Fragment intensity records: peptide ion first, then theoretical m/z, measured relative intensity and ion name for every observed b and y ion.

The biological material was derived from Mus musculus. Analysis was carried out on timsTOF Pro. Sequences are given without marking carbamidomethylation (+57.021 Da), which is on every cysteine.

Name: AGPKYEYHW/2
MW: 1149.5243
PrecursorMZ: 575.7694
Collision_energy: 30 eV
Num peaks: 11
342.156 25 y2
505.219 22 y3
517.277 11 b5
634.262 15 y4
646.320 25 b6
797.325 31 y5
809.383 100 b7
925.420 27 y6
946.442 6 b8
1022.473 21 y7
1079.495 15 y8

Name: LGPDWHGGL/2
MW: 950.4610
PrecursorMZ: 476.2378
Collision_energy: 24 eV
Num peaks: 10
383.193 47 b4
383.204 20 y4
569.272 17 b5
569.283 80 y5
684.310 89 y6
706.331 18 b6
763.352 50 b7
781.363 69 y7
820.374 16 b8
838.384 100 y8

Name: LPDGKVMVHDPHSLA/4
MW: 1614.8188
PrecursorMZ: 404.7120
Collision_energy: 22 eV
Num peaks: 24
320.158 30 y6^2+
326.171 20 b3
388.688 100 y7^2+
420.736 39 b8^2+
427.230 71 y4
438.222 30 y8^2+
489.266 48 b9^2+
503.742 33 y9^2+
511.287 17 b5
524.283 65 y5
546.779 61 b10^2+
553.277 48 y10^2+
610.356 25 b6
617.324 62 y11^2+
639.310 38 y6
645.835 47 y12^2+
663.835 35 b12^2+
703.348 55 y13^2+
707.351 45 b13^2+
741.396 21 b7
776.369 24 y7
840.465 17 b8
875.437 28 y8
1006.477 29 y9

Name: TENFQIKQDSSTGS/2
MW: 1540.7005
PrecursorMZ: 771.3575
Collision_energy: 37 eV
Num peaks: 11
345.140 86 b3
492.209 65 b4
553.210 42 y6
620.267 46 b5
681.269 47 y7
733.352 53 b6
809.364 71 y8
922.448 100 y9
989.505 55 b8
1050.506 85 y10
1104.532 45 b9

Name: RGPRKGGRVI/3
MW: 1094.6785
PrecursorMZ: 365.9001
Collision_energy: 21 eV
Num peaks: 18
298.193 14 b5^2+
311.183 24 b3
315.208 17 y6^2+
326.704 17 b6^2+
355.214 26 b7^2+
387.271 13 y3
393.259 19 y7^2+
433.265 20 b8^2+
441.785 33 y8^2+
444.293 14 y4
467.284 15 b4
470.296 49 y9^2+
482.799 2 b9^2+
501.314 100 y5
629.409 44 y6
709.422 14 b7
865.523 12 b8
882.563 9 y8

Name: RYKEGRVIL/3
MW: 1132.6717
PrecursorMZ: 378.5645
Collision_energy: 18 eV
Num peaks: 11
320.172 21 b2
343.713 24 y6^2+
395.720 31 b6^2+
407.761 27 y7^2+
445.254 31 b7^2+
448.267 13 b3
501.796 100 b8^2+
557.377 24 y5
577.309 17 b4
686.420 30 y6
977.578 7 y8

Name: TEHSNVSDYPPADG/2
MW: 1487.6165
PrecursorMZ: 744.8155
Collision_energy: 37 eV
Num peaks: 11
359.156 61 y4
368.156 37 b3
455.188 52 b4
456.209 100 y5
569.231 43 b5
619.272 50 y6
668.300 40 b6
755.332 25 b7
870.359 42 b8
1033.422 39 b9
1034.443 33 y10

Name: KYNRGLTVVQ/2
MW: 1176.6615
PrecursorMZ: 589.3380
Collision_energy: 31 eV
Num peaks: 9
406.208 53 b3
562.310 24 b4
619.331 49 b5
772.468 45 y7
833.463 100 b7
886.510 66 y8
932.531 45 b8
1031.600 65 b9
1049.574 42 y9

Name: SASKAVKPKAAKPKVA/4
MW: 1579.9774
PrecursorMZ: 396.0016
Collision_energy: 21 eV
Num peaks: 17
374.203 56 b4
406.771 100 y8^2+
414.271 20 y4
445.241 75 b5
449.279 53 b9^2+
455.298 63 y9^2+
484.798 42 b10^2+
520.317 65 b11^2+
542.366 20 y5
544.309 31 b6
568.879 48 y11^2+
584.364 38 b12^2+
604.398 84 y12^2+
613.403 75 y6
668.445 15 y13^2+
684.440 43 y7
909.588 26 y9

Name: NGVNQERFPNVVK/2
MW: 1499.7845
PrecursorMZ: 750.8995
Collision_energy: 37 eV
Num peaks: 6
345.250 48 y3
385.183 100 b4
459.293 88 y4
703.414 64 y6
798.385 20 b7
945.454 53 b8